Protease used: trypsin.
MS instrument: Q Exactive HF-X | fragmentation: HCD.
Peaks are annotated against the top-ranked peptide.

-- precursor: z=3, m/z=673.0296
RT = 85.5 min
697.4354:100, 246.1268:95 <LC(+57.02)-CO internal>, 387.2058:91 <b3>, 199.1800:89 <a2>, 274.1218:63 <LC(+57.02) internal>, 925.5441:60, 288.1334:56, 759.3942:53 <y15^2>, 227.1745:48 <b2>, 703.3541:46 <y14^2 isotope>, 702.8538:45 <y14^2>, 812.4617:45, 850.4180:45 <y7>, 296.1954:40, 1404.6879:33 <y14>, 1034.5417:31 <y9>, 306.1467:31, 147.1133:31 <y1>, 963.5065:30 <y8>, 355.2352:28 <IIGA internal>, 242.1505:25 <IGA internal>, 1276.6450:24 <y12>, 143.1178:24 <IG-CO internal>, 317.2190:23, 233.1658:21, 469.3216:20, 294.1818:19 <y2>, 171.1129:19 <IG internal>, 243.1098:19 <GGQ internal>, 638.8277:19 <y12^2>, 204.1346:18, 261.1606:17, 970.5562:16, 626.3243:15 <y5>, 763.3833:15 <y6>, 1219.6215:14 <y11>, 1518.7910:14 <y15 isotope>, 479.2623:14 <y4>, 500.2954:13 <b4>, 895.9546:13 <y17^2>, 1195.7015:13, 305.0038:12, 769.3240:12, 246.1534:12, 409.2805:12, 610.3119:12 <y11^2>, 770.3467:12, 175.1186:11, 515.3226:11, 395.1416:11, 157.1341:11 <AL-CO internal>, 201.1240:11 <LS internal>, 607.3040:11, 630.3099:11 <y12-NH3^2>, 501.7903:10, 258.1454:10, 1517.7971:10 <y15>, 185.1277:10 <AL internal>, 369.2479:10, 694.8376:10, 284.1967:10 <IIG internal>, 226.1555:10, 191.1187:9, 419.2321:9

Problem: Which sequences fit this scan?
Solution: {"ILC(+57.02)IIGAGGQALSHFNAFK": "99%"}

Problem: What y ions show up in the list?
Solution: y1, y2, y4, y5, y6, y7, y8, y9, y11, y12, y14, y15 and y17.

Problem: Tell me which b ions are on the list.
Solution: b2, b3 and b4.